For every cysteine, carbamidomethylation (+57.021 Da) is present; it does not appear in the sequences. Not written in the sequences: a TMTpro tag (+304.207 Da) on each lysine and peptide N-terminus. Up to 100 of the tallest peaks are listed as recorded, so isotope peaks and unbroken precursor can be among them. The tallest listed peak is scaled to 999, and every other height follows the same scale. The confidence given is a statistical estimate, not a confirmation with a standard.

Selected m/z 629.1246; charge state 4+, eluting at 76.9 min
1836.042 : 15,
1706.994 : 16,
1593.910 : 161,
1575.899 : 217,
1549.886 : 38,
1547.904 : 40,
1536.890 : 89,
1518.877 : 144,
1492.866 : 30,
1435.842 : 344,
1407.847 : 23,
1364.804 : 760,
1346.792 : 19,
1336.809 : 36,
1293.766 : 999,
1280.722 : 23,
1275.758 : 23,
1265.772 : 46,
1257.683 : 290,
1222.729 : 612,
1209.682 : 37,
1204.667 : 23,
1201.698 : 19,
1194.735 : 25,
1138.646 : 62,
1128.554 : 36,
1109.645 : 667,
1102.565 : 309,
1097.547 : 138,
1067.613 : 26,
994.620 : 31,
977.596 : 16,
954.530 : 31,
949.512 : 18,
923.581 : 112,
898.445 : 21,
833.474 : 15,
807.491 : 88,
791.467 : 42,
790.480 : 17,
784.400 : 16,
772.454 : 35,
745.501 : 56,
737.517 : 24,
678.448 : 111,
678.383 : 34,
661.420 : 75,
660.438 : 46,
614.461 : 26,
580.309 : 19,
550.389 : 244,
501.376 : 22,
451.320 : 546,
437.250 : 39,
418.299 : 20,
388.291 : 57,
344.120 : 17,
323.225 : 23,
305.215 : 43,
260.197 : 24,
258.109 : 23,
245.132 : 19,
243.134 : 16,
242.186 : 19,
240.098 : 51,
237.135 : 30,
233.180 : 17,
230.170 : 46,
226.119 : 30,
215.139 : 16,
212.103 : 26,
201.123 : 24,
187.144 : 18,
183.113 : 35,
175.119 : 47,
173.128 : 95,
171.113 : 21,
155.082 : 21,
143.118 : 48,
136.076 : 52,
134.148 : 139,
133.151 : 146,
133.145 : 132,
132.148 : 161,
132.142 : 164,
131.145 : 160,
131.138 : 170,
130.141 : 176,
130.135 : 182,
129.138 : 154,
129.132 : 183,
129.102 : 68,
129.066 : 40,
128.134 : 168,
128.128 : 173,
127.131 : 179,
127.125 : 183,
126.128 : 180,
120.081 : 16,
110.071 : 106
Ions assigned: 451.32 (y1+ +K), 550.39 (y2+ +V), 678.45 (y3+ +Q), 807.49 (y4+ +E), 977.60 (y6+ +GL), 737.52 (b1+ +K), 923.58 (b3+ +AD), 994.62 (b4+ +A), 1109.65 (b5+ +D), 1222.73 (b6+ +L), 1293.77 (b7+ +A), 1364.80 (b8+ +A), 1435.84 (b9+ +A), 1536.89 (b10+ +T), 1593.91 (b11+ +G), 1706.99 (b12+ +L), 1836.04 (b13+ +E), 660.44 (y3-H2O+), 661.42 (y3-NH3+), 1275.76 (b7-H2O+), 1346.79 (b8-H2O+), 1518.88 (b10-H2O+), 1575.90 (b11-H2O+), 1194.74 (a6+), 1265.77 (a7+), 1336.81 (a8+), 1407.85 (a9+), 143.12 (int(GL-CO)), 171.11 (int(GL)), 215.14 (int(LE-CO)), 240.10 (int(EQ-H2O)), 243.13 (int(LE)), 258.11 (int(EQ)), 305.22 (intact tag), 126.13 (tag reporter), 127.13 (tag reporter), 127.13 (tag reporter), 128.13 (tag reporter), 128.13 (tag reporter), 129.13 (tag reporter), 129.14 (tag reporter), 130.14 (tag reporter), 130.14 (tag reporter), 131.14 (tag reporter), 131.15 (tag reporter), 132.14 (tag reporter), 132.15 (tag reporter), 133.15 (tag reporter), 133.15 (tag reporter), 134.15 (tag reporter)
Peptide: KADADLAAATGLEQVK - 99%
PTMs: only the fixed ones; Chemical formula: C92[13C]21H192N22[15N]6O34; Monoisotopic mass: 2512.4682 Da; Intensity explained: 78%; Bonds covered: 14 of 15; Observed mass: 2512.469 Da; Order not shown by the fragments: A2-D3

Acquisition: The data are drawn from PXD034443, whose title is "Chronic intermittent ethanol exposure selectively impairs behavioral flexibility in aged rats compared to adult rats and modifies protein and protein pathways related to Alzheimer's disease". Biological source: Rattus norvegicus. Sample details: material: hippocampus; time: young adult (8 weeks old at start); tmt mix: ethanol gavage and water gavage rats; fraction: 3. Protease for the digest: trypsin. For these measurements the instrument was Q Exactive HF.